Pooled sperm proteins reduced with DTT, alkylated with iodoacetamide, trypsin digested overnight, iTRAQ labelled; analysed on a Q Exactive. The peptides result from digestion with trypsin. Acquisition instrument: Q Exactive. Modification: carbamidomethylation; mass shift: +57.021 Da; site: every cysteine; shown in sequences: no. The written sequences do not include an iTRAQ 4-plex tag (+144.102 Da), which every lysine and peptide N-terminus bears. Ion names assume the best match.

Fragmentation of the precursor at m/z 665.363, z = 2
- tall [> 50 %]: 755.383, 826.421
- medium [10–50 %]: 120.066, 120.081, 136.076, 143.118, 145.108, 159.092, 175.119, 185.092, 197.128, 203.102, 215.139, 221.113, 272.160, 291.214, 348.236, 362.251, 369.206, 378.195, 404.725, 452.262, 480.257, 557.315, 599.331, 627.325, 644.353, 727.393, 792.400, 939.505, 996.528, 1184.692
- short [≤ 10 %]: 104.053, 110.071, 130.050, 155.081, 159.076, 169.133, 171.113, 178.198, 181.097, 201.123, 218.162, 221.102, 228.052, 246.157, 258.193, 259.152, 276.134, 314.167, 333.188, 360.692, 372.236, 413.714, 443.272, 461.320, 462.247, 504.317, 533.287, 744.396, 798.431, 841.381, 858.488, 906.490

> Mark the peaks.
826.421 = b6 | 755.383 = b5 | 627.325 = b4 | 120.081 = Imm-F | 480.257 = b3 | 203.102 = y2-H2O | 221.113 = y2 | 996.528 = b8 | 599.331 = a4 | 939.505 = b7 | 145.108 = tag ion | 215.139 = internal IT | 452.262 = a3 | 727.393 = a5 | 120.066 = y1 | 272.160 = internal GIT | 143.118 = internal LG-CO | 197.128 = internal IT-H2O | 246.157 = b1 | 171.113 = internal LG | 798.431 = a6 | 462.247 = b3-H2O | 333.188 = b2 | 218.162 = a1 | 276.134 = internal FQ

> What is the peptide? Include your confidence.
{"TSFFQALGITT": "almost certain, 99%"}